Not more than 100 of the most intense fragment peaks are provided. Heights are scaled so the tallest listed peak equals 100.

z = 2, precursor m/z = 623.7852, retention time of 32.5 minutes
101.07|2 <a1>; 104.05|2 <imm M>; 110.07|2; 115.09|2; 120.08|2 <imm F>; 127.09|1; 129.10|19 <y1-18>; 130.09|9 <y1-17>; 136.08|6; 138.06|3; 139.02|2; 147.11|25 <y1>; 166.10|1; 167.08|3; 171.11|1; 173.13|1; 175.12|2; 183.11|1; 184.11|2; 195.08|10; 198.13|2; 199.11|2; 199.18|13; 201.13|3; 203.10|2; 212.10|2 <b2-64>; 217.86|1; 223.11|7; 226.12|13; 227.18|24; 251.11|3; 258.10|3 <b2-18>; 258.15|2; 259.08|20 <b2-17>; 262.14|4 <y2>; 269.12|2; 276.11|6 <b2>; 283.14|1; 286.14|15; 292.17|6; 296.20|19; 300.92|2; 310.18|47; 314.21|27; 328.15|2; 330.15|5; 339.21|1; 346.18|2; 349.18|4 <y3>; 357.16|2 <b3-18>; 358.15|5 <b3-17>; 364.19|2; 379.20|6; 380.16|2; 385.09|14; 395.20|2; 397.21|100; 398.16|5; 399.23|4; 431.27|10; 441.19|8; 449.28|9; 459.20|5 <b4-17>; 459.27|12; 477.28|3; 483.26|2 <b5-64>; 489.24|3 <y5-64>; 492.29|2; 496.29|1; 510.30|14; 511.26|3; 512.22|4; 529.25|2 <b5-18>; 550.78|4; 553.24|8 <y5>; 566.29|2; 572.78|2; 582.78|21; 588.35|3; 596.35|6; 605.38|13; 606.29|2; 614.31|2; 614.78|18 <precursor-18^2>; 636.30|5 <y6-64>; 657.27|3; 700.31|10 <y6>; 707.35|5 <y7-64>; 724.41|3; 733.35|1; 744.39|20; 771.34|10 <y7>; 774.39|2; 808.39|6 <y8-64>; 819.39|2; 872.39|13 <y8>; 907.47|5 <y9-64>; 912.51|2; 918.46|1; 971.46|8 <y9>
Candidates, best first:
1. QM[Oxidation]VTAFGM[Oxidation]SDK: 99%
Mods: oxidation on M2 and oxidation on M8
Formula: C51H83N13O19S2
Calculated mass: 1245.5370 Da
Precursor mass error: +15.1 ppm
Share of listed intensity explained: 28%
Cleavages seen: 8 of 10
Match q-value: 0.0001
Order not shown by the fragments: Q1-M2, G7-M8

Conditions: Recorded for this sample: material: bacterial cells; medium: meat simulation medium; time: exponential growth phase. Protease: trypsin. The instrument in this experiment was Q Exactive HF-X; ions were fragmented by HCD.